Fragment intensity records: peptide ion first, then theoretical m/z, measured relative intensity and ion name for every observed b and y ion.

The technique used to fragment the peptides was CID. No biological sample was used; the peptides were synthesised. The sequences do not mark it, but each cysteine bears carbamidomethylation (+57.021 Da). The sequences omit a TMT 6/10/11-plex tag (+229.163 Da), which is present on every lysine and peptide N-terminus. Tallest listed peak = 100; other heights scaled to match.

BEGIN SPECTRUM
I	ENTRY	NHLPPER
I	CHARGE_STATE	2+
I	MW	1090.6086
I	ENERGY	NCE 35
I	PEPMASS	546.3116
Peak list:
175.119 ... 18% [y1]
344.213 ... 20% [b1]
346.208 ... 3% [b4++]
374.709 ... 8% [y6++]
401.214 ... 4% [y3]
459.256 ... 4% [b6++]
481.272 ... 71% [b2]
498.267 ... 77% [y4]
594.356 ... 100% [b3]
611.351 ... 21% [y5]
691.409 ... 6% [b4]
748.410 ... 24% [y6]
917.504 ... 29% [b6]
END SPECTRUM

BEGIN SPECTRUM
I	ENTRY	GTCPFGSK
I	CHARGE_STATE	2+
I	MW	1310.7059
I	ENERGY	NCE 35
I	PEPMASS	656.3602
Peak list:
287.192 ... 9% [b1]
376.276 ... 34% [y1]
382.729 ... 2% [y5++]
388.239 ... 18% [b2]
462.744 ... 2% [y6++]
463.308 ... 21% [y2]
513.268 ... 4% [y7++]
520.329 ... 52% [y3]
548.270 ... 53% [b3]
645.323 ... 5% [b4]
667.398 ... 8% [y4]
764.450 ... 100% [y5]
792.391 ... 18% [b5]
849.413 ... 11% [b6]
924.481 ... 28% [y6]
936.445 ... 16% [b7]
1025.529 ... 11% [y7]
END SPECTRUM

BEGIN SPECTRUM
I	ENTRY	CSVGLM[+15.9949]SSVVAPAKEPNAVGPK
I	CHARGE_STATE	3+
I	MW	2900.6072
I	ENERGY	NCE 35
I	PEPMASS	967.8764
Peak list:
376.276 ... 12% [y1]
473.328 ... 12% [y2]
530.350 ... 38% [y3]
576.301 ... 12% [b3]
629.418 ... 6% [y4]
633.323 ... 12% [b4]
699.429 ... 12% [y9++]
700.456 ... 12% [y5]
746.407 ... 19% [b5]
783.474 ... 100% [y11++]
818.993 ... 56% [y12++]
868.527 ... 25% [y13++]
893.442 ... 19% [b6]
911.551 ... 56% [y7]
918.061 ... 19% [y14++]
931.518 ... 38% [b14++]
996.039 ... 62% [b15++]
1005.093 ... 6% [y16++]
1040.594 ... 12% [y8]
1135.153 ... 6% [y18++]
1137.105 ... 12% [b18++]
1163.664 ... 6% [y19++]
1166.575 ... 12% [b9]
1186.640 ... 38% [b19++]
1215.150 ... 12% [b20++]
1256.714 ... 6% [y21++]
1265.643 ... 19% [b10]
1336.680 ... 31% [b11]
1565.942 ... 25% [y11]
END SPECTRUM

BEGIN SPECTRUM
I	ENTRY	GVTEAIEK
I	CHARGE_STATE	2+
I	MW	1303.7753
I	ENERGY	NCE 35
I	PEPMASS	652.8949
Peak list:
287.192 ... 37% [b1]
345.223 ... 20% [y4++]
376.276 ... 98% [y1]
386.260 ... 49% [b2]
487.308 ... 41% [b3]
505.318 ... 73% [y2]
616.350 ... 85% [b4]
618.402 ... 51% [y3]
687.387 ... 66% [b5]
689.440 ... 98% [y4]
800.472 ... 73% [b6]
818.482 ... 39% [y5]
919.530 ... 100% [y6]
929.514 ... 98% [b7]
1018.598 ... 22% [y7]
END SPECTRUM